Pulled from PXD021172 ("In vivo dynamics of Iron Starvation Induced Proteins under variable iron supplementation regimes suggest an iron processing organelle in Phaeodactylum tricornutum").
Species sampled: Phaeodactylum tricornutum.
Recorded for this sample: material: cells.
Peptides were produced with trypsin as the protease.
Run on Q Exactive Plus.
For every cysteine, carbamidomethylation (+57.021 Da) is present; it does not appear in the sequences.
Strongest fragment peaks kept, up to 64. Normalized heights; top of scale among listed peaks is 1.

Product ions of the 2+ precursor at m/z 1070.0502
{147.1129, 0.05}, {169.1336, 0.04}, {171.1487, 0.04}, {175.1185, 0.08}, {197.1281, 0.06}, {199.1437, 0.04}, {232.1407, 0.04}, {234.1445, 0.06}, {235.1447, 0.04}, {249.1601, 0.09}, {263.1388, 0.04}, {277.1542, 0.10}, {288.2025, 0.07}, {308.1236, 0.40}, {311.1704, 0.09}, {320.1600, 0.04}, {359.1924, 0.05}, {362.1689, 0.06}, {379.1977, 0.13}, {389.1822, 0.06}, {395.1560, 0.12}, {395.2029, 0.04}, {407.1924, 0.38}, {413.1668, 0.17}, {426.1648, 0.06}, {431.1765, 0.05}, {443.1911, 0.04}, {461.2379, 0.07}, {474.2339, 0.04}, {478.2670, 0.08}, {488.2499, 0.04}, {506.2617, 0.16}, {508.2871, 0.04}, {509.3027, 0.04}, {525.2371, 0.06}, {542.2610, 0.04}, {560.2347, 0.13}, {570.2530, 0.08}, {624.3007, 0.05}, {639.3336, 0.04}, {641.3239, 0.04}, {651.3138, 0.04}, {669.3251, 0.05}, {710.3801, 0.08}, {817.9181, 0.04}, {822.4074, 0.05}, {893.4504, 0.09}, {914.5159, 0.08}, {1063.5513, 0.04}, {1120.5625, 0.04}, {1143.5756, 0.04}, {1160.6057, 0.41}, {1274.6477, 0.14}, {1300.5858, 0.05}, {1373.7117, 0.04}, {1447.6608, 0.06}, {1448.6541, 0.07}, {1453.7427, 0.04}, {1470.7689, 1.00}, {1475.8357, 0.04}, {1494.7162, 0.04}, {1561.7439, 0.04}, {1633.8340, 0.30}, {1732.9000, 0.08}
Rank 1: SGYVVYPVNPGLAGQELYGR (99%)
Modified residues: none
Molecular formula: C98H147N25O29
Calculated mass: 2138.0797 Da
Bonds covered: 14 of 19
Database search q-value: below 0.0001
Organism: Phaeodactylum tricornutum
Observed mass: 2138.086 Da
Stretches of unproven order: S1-Y3, G11-L12, G14-E16
Peak annotations: 169.13 (internal-PV-CO), 171.15 (internal-VV-CO), 175.12 (y1), 197.13 (internal-PV), 199.14 (internal-VV), 232.14 (y2), 235.14 (internal-YV-CO), 249.16 (internal-LY-CO), 263.14 (internal-YV), 277.15 (internal-LY), 308.12 (b3), 311.17 (internal-PVN), 320.16 (internal-GYV), 379.20 (a4), 389.18 (b4-H2O), 395.20 (y3), 407.19 (b4), 474.23 (internal-YPVN), 478.27 (a5), 488.25 (b5-H2O), 506.26 (b5), 508.29 (y4), 651.31 (b6-H2O), 669.33 (b6), 822.41 (y7), 893.45 (y8), 1063.55 (y10), 1143.58 (y11-NH3), 1160.61 (y11), 1274.65 (y12), 1373.71 (y13), 1453.74 (y14-NH3), 1470.77 (y14), 1633.83 (y15), 1732.90 (y16)